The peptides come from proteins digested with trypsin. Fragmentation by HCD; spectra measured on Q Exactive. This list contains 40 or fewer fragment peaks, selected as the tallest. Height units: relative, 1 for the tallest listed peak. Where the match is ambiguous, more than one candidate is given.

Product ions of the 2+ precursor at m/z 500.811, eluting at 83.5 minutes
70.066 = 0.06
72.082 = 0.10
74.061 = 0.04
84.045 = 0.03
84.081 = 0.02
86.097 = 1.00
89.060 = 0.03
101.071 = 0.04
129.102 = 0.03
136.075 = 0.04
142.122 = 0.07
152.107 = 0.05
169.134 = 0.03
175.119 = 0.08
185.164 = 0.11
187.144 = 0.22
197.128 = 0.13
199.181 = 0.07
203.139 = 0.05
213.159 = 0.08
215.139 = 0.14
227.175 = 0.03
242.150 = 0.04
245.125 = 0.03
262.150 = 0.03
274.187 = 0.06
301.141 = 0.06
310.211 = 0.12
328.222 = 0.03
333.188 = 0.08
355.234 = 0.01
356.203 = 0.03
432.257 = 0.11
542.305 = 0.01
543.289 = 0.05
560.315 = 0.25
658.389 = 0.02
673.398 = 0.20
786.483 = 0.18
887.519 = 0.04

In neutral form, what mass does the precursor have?
Neutral mass = 2 × (m/z − 1.00728) = 999.607 Da.

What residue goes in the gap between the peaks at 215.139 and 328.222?
The two peaks differ by 113.083; this matches leucine or isoleucine (L/I), residue mass 113.084.

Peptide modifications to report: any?
None.

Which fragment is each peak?
Imm-L/I 86.10 | y5 560.32 | a2 187.14 | y6 673.40 | y7 786.48 | b2 215.14 | b2-18 197.13 | b3-18 310.21 | y4 432.26 | Imm-V 72.08 | y1 175.12 | y3 333.19 | internal-LL-28 199.18 | y5-17 543.29 | Imm-Q 101.07 | internal-LQ 242.15 | Imm-T 74.06 | internal-LL 227.18 | y2-17 245.13 | Imm-Q-17 84.05 | b3 328.22 | y2 262.15 | y5-18 542.31 | internal-LLQ 355.23

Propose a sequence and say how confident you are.
1. LTLLQVASR, 0.99

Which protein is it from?
Chromosome-associated kinesin KIF4A (KIF4A, O95239), residues 994 to 1002.

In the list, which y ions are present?
y1, y2, y3, y4, y5, y6 and y7.